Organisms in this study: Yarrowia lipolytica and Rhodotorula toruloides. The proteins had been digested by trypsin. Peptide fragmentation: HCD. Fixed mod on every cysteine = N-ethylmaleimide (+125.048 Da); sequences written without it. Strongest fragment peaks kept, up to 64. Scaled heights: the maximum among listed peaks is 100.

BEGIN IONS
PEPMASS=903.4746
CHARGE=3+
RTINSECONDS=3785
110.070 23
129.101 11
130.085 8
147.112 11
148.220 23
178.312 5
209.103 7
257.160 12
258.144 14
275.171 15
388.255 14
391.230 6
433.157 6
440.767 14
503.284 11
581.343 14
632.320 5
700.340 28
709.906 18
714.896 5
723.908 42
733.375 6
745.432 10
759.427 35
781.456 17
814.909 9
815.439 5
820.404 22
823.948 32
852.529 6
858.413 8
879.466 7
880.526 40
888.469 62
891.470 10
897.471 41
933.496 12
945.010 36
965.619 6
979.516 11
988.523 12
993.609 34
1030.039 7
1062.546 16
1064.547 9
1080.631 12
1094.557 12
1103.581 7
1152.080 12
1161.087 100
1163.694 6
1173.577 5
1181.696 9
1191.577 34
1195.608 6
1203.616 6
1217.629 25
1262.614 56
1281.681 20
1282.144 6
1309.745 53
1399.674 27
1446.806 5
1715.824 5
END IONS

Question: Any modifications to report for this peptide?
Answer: Modifications to report: none.

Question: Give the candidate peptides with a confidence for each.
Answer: PLRVDTVVISTQHAEEISTEDLQK
Match probability: 0.99

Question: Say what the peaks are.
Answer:
mz,ion
110.07,imm(H)
129.10,y1-H2O
130.09,y1-NH3
147.11,y1
209.10,int(HA)
257.16,y2-H2O
258.14,y2-NH3
275.17,y2
388.26,y3
391.23,b7²⁺
433.16,int(STED)
440.77,b8²⁺
503.28,y4
581.34,b5
632.32,y5
700.34,y12²⁺
714.90,b13-H2O²⁺
723.91,b13²⁺
733.38,y6
759.43,b14²⁺
781.46,b7
815.44,b15-NH3²⁺
820.40,y7
823.95,b15²⁺
852.53,a8
858.41,y15²⁺
879.47,b16-H2O²⁺
880.53,b8
888.47,b16²⁺
897.47,precursor-H2O³⁺
933.50,y8
945.01,b17²⁺
965.62,a9
979.52,b18-H2O²⁺
988.52,b18²⁺
993.61,b9
1030.04,b19-H2O²⁺
1062.55,y9
1064.55,y19²⁺
1080.63,b10
1094.56,b20-H2O²⁺
1103.58,b20²⁺
1152.08,b21-H2O²⁺
1161.09,b21²⁺
1163.69,b11-H2O
1173.58,y10-H2O
1181.70,b11
1191.58,y10
1217.63,b22²⁺
1262.61,y11
1309.75,b12
1399.67,y12
1446.81,b13
1715.82,y15

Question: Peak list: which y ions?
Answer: y1, y2, y3, y4, y5, y6, y7, y8, y9, y10, y11, y12, y15 and y19.

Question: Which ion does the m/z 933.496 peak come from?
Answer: At m/z 933.496: y8, corresponding to the last 8 residues (ISTEDLQK), charge 1+.

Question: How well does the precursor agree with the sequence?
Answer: Since the calculated m/z is 903.4749, the error works out to -0.3 ppm.

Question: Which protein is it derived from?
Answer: S-adenosylmethionine synthase (AAT19DRAFT_13771, A0A2T0A9U3, Rhodotorula toruloides), residues 225 to 248; the same sequence is also encoded elsewhere (other genes: 3).